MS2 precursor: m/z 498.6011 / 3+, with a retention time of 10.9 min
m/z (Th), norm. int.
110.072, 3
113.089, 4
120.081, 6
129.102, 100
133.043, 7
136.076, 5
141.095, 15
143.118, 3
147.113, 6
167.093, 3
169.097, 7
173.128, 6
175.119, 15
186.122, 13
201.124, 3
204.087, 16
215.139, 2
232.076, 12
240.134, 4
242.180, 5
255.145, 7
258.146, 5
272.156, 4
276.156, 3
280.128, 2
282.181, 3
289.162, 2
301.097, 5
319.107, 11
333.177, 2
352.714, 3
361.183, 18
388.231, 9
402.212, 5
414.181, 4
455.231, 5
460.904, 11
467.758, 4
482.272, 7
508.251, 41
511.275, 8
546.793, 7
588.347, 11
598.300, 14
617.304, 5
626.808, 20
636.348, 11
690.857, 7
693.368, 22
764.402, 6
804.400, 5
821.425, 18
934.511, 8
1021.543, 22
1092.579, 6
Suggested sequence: LKC(+57.02)ASLQK(+57.02)FGER, probability 0.75
Assignments:
- imm. F, 120.081
- imm. C(cam), 133.043
- y1, 175.119
- int. C(+57.02)AS-H2O, 301.097
- int. C(+57.02)AS, 319.107
- y3, 361.183
- b3, 402.212
- y11+++, 460.904
- y7++, 467.758
- y4, 508.251
- y8++, 511.275
- y9++, 546.793
- y10++, 626.808
- y11++, 690.857
- y5, 693.368
- y6-NH3, 804.400
- y6, 821.425
- y7, 934.511
- y8, 1021.543
- y9, 1092.579

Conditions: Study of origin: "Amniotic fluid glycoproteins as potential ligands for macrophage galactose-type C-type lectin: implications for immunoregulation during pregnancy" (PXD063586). Material from Homo sapiens was analysed. Experimental condition: material: amniotic fluid. Enzymatic digestion was performed using trypsin. The mass spectrometer was Orbitrap Exploris 480.